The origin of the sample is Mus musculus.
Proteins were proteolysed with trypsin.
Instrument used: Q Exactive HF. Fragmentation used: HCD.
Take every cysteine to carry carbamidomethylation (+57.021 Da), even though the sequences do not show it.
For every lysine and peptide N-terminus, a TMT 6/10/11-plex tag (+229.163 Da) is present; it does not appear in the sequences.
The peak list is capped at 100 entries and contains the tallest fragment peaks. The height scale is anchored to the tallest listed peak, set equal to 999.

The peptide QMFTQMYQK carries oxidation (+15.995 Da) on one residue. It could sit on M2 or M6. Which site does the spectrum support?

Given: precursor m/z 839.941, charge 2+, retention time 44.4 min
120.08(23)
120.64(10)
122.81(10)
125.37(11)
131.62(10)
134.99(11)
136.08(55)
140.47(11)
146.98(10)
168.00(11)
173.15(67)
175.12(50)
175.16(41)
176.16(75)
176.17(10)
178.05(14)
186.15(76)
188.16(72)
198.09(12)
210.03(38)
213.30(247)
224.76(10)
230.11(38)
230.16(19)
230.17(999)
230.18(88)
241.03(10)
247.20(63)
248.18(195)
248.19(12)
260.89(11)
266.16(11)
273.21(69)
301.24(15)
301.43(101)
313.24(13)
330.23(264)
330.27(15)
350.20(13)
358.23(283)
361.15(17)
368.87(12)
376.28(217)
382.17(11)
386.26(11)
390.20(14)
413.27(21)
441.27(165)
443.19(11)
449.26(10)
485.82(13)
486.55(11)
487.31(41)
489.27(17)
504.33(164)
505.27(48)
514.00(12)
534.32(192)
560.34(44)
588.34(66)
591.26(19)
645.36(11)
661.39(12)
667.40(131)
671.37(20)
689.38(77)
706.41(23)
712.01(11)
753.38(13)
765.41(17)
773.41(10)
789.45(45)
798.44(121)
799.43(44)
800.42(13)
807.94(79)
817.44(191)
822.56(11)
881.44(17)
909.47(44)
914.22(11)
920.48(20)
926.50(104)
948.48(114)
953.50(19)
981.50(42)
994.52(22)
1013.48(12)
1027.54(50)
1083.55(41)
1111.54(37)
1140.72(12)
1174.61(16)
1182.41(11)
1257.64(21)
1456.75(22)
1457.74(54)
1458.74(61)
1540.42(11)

With the modification on M2 there is a fit to y4 at 798.44, y5 at 926.50 and y6 at 1027.54; with it on M6 there is not. Position of the modification: M2. Written out: QM(+15.99)FTQMYQK.

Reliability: 99%
Fragment assignments: {"376.28": "y1", "504.33": "y2", "667.40": "y3", "798.44": "y4", "926.50": "y5", "1027.54": "y6", "1174.61": "y7", "358.23": "b1", "505.27": "b2", "753.38": "b4", "881.44": "b5", "487.31": "y2-NH3", "909.47": "y5-NH3", "1257.64": "y8-CH4SO", "441.27": "b2-CH4SO", "588.34": "b3-CH4SO", "689.38": "b4-CH4SO", "817.44": "b5-CH4SO", "948.48": "b6-CH4SO", "1111.54": "b7-CH4SO", "330.23": "a1", "807.94": "parent-CH4SO²⁺", "361.15": "internal-TQM", "120.08": "immonium F", "136.08": "immonium Y", "230.17": "tag ion"}